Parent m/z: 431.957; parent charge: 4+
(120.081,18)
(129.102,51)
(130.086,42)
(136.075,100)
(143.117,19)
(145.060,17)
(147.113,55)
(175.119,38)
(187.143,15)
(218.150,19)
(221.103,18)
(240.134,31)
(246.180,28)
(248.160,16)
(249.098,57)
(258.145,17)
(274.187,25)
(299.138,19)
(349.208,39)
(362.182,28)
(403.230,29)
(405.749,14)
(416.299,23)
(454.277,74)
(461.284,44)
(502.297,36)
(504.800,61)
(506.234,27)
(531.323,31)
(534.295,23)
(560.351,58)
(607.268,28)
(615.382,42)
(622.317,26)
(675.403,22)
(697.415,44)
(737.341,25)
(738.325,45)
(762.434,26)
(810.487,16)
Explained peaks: y(1) = 147.11 | y(2) = 218.15 | y(6) = 622.32 | y(7) = 737.34 | y(1)-18 = 129.10 | y(1)-17 = 130.09 | int. SRFD = 506.23 | imm F = 120.08 | imm Y = 136.08
Candidate sequences:
1) ISRFDTMHDGPSYAK (90%)
Modified residues: none | Molecular formula: C75H113N21O24S | Calculated monoisotopic mass: 1723.7988 Da | Bonds covered: 4 of 14 | From protein: Neurabin-1 (Ppp1r9a, H3BJD6) | Protein positions: 124-138 | Neutral mass: 1723.799 Da | Residues whose order the peaks leave open: I1-H8, G10-Y13

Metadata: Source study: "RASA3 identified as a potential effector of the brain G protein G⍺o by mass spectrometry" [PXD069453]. Sample species: Mus musculus. Sample details: material: whole brain lysate immunoprecipitate; treatment: control IgG IP; extract: gel plug in-gel tryptic digest. Protease used: trypsin. Precursors were fragmented using HCD; instrument: Q Exactive Plus.